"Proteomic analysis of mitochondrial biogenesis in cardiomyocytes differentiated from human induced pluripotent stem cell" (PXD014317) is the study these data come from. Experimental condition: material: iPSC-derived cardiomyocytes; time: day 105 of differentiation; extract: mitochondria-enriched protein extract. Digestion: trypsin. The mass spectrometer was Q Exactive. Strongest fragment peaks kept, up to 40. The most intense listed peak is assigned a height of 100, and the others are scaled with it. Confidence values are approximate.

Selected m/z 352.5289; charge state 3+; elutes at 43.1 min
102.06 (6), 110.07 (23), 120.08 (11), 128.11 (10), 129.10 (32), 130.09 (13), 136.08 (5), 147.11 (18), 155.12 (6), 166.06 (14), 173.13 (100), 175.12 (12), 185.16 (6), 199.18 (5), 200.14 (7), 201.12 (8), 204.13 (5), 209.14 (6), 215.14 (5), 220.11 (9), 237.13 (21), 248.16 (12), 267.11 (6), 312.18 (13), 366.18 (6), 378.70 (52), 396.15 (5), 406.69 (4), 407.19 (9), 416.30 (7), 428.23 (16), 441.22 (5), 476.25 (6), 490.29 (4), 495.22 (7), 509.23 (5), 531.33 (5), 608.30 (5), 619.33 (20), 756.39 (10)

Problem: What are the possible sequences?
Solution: SIVHEEITK
Est. probability: 99%
Also possible: n/a

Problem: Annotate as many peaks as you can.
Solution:
102.06: immonium E
110.07: immonium H
129.10: y1-H2O
130.09: y1-NH3
147.11: y1
173.13: a2
201.12: b2
215.14: internal IT
237.13: y4-NH3++
248.16: y2
267.11: internal HE
366.18: internal VHE
378.70: y6++
396.15: internal HEE
428.23: y7++
490.29: y4
495.22: internal VHEE
509.23: internal HEEI
619.33: y5
756.39: y6

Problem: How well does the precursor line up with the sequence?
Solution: Taking 352.5292 as the calculated m/z, the error equals -0.9 ppm.

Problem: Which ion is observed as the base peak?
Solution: m/z 173.13, ion a2, the first 2 residues (SI), charge 1+, minus CO.